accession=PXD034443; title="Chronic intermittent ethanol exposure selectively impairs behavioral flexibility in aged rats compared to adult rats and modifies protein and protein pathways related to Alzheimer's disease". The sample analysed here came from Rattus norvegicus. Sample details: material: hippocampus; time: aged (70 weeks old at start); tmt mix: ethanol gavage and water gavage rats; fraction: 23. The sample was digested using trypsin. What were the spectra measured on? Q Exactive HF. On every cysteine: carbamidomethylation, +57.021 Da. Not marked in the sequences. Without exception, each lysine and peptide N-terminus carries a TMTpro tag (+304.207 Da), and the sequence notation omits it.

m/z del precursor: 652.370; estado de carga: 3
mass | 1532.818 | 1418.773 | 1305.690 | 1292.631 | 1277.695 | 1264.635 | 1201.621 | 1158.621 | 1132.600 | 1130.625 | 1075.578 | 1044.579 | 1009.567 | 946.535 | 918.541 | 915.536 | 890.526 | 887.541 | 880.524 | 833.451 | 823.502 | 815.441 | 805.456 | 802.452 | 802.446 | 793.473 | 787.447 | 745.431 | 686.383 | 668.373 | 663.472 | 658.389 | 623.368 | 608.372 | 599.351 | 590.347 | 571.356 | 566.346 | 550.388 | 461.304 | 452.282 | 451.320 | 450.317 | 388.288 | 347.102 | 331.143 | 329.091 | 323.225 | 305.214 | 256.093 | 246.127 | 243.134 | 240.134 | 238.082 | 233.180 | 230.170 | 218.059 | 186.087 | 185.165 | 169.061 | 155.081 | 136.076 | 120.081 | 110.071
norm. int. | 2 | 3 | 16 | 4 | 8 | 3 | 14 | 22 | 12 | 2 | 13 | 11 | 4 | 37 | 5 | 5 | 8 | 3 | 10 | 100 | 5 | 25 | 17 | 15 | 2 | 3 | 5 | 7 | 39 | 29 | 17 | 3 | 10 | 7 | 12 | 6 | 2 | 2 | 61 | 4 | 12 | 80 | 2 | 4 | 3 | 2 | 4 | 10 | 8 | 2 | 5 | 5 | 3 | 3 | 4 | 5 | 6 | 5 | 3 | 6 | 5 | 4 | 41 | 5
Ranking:
  FFSFIEGCLVK - very strong, 99%
PTMs: only the fixed ones; Theoretical neutral mass: 1954.0883 Da; From protein: non-specific serine/threonine protein kinase (Map4k4, A0A0G2K7W4); Protein positions: 262-272; Protein's organism: Rattus norvegicus; Precursor neutral mass: 1954.088 Da
Annotation: [(451.320, "y1"), (550.388, "y2"), (663.472, "y3"), (823.502, "y4"), (880.524, "y5"), (1009.567, "y6"), (452.282, "b1"), (599.351, "b2"), (686.383, "b3"), (833.451, "b4"), (946.535, "b5"), (1075.578, "b6"), (1132.600, "b7"), (1292.631, "b8"), (668.373, "b3-H2O"), (815.441, "b4-H2O"), (571.356, "a2"), (658.389, "a3"), (805.456, "a4"), (918.541, "a5"), (1264.635, "a8"), (218.059, "internal-GC"), (243.134, "internal-IE"), (329.091, "internal-EGC-H2O"), (331.143, "internal-GCL"), (347.102, "internal-EGC"), (120.081, "immonium F"), (305.214, "cleaved tag")]